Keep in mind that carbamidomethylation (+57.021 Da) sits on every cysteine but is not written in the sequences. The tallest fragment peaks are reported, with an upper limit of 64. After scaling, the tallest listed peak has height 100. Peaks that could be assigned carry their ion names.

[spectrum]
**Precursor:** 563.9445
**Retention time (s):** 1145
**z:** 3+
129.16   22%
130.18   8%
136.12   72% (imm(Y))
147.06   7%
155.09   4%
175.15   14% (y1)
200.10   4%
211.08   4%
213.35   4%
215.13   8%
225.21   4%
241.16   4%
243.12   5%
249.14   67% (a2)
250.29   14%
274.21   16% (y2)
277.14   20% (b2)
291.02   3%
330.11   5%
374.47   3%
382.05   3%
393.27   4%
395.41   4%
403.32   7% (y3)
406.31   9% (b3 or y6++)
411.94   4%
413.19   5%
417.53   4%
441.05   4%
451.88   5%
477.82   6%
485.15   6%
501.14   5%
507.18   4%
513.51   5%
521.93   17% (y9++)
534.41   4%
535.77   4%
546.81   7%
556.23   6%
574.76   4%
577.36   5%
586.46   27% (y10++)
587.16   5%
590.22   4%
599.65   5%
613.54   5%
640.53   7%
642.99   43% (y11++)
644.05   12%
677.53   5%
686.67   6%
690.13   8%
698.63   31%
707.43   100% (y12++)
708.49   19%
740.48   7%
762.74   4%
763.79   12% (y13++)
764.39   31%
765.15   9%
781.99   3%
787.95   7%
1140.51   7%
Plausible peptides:
* YLELESSGHRN[Deamidated]EVR | probable, 90%
Mods: deamidation on N11 | Bond coverage: 8 of 13 | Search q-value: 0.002 | Protein match: Protein kinase C-binding protein NELL2 (NELL2, Q99435) | Taxon: Homo sapiens | Observed mass: 1688.812 Da

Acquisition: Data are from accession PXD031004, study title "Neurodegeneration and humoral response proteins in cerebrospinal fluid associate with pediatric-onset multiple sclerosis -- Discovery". The specimen is from Homo sapiens. Experimental condition: material: cerebrospinal fluid; time: first demyelinating attack. Digestion: trypsin. The measurements were made on Orbitrap Fusion. Fragment tolerance: 0.5 m/z.